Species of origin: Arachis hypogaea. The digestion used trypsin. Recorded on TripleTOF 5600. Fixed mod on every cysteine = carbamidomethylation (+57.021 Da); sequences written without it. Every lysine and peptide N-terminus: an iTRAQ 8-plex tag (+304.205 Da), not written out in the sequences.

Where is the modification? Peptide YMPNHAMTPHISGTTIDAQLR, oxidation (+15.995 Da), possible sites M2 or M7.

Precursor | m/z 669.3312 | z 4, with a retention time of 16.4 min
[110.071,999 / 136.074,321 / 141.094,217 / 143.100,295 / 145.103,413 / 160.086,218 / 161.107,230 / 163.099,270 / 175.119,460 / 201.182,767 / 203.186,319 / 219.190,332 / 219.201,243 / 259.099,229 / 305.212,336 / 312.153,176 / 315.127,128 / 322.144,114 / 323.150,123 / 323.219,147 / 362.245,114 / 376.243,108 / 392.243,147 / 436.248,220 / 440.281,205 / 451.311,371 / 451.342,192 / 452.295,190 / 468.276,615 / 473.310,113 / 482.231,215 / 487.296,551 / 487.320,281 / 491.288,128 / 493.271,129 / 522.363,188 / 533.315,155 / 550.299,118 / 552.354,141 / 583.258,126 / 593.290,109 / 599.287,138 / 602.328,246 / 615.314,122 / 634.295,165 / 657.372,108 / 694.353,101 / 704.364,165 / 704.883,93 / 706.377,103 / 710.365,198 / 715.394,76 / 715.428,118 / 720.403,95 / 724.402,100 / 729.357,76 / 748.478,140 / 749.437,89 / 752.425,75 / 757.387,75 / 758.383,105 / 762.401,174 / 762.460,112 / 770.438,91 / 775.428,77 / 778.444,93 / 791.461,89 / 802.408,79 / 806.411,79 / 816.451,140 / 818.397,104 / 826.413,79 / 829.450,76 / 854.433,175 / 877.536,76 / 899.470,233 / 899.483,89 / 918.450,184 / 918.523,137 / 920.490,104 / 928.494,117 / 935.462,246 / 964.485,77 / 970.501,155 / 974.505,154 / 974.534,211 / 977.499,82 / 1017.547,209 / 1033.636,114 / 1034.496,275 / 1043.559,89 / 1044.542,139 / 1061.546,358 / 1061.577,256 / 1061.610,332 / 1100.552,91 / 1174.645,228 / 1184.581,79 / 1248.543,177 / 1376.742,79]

YM[Oxidation]PNHAMTPHISGTTIDAQLR, with M2 as the site. b5^2 at 482.231, b2 at 615.314 and b6 at 1034.496 can be explained by M2 but not by M7.

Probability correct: 99%
Matched peaks: 110.071 -> imm(H), 468.276 -> b1, 487.296 -> y4, 175.119 -> y1, 1061.546 -> y10, 305.212 -> cleaved tag, 136.074 -> imm(Y), 1034.496 -> b6, 602.328 -> y5, 899.470 -> b5-64, 1174.645 -> y11, 482.231 -> b5^2, 974.534 -> y9, 440.281 -> a1, 970.501 -> b6-64, 816.451 -> y7, 1044.542 -> y10-17, 615.314 -> b2, 694.353 -> b3-18, 704.883 -> y13^2, 899.483 -> y8-18, 1043.559 -> y10-18, 826.413 -> b4